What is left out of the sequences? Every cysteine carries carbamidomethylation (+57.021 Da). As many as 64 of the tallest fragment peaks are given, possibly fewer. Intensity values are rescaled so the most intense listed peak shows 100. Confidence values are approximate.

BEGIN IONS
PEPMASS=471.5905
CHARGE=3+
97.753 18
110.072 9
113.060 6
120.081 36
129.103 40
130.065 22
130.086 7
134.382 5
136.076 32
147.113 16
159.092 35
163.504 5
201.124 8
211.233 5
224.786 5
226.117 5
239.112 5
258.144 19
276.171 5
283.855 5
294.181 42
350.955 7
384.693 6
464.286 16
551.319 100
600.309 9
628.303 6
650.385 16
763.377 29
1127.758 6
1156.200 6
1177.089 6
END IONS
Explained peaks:
mz,ion
147.113,y1 +K
294.181,y2 +F
464.286,y4 +GI
551.319,y5 +S
650.385,y6 +V
763.377,b6
129.103,y1-H2O
130.086,y1-NH3
276.171,y2-H2O
258.144,int SGI
120.081,F immonium
136.076,Y immonium
159.092,W immonium
Best candidate: YKDIGWVSGIFK [0.90]
Elemental formula: C69H101N15O17 | Calculated mass: 1411.7500 Da | Precursor error: -0.2 ppm | Matched intensity: 73% | Backbone bonds with an ion: 5 of 11 | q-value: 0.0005 | Observed mass: 1411.750 Da | Residues whose order the peaks leave open: Y1-W6, G9-I10

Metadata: Species sampled: Flavobacterium johnsoniae. Recorded for this sample: strain: CJ1827 (streptomycin-resistant derivative of ATCC 17061); material: cell lysate; medium: Casitone Yeast Extract (CYE); extract: anti-GFP co-immunoprecipitation after DSSO cross-linking. Proteolysis was carried out with trypsin. The measurements were made on Q Exactive Plus. The software merged each recognised isotope cluster into one peak at charge 1.